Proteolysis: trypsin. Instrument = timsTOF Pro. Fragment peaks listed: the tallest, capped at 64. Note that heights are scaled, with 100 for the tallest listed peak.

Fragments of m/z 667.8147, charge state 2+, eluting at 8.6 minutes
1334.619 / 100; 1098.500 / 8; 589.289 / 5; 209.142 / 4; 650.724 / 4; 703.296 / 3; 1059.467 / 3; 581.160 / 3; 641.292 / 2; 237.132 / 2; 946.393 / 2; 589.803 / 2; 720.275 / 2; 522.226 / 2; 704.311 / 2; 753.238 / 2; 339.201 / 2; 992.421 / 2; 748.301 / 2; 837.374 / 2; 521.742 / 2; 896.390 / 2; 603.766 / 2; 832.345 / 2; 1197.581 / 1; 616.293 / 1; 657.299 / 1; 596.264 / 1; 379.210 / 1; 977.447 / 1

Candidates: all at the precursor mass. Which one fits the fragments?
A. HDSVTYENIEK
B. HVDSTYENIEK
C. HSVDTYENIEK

B - HVDSTYENIEK. b and y ion matches: 5 for A, 7 for B and 5 for C.

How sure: very high, 99%
Peak identities: 209.14 a2+ | 237.13 b2+ | 522.23 b5-H2O+ | 703.30 b6+ | 832.35 b7+ | 946.39 b8+ | 1059.47 b9+ | 1098.50 y9+ | 1197.58 y10+ | 1334.62 precursor+